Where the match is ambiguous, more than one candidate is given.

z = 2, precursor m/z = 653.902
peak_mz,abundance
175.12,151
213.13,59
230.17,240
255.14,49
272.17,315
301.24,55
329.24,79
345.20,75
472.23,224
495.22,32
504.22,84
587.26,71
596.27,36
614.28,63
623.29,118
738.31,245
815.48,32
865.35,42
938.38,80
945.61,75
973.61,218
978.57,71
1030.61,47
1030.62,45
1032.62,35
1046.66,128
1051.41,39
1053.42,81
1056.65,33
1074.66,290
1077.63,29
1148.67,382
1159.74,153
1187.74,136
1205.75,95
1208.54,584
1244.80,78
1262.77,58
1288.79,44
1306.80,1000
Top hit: (tmt)-VTK(tmt)GETLT
How sure: 95%
Competing matches: none
Modified residues: a TMT 6/10/11-plex tag on the N-terminus and a TMT 6/10/11-plex tag on K3
Molecular formula: C52[13C]8H105N11[15N]2O18
Calculated monoisotopic mass: 1305.7910 Da
Share of listed intensity explained: 44%
Cleavages seen: 4 of 7
Order not shown by the fragments: T2-E5
Annotated peaks:
y7: 978.57
b1 +(tmt)-V: 329.24
b5: 973.61
b6 +T: 1074.66
b7 +L: 1187.74
b6-H2O: 1056.65
a1: 301.24
a5: 945.61
a6: 1046.66
a7: 1159.74
p: 1306.80
intact tag: 230.17

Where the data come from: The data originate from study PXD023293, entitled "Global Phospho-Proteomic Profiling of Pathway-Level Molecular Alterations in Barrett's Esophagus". Species of origin: Homo sapiens. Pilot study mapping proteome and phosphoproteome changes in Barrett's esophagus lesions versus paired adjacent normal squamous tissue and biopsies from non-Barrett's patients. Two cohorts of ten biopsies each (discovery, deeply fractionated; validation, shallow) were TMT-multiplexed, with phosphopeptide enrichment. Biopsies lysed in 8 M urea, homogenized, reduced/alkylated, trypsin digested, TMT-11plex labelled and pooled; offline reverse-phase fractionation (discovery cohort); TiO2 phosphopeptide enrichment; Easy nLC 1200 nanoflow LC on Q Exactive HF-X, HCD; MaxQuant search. Experimental condition: material: esophageal biopsy; multiplexed: Barrett's esophagus, paired adjacent normal and non-Barrett's control biopsies. The proteins underwent trypsin digestion. Analysis was carried out on Q Exactive HF-X. Charge deconvolution was applied to those fragments whose charge was readable.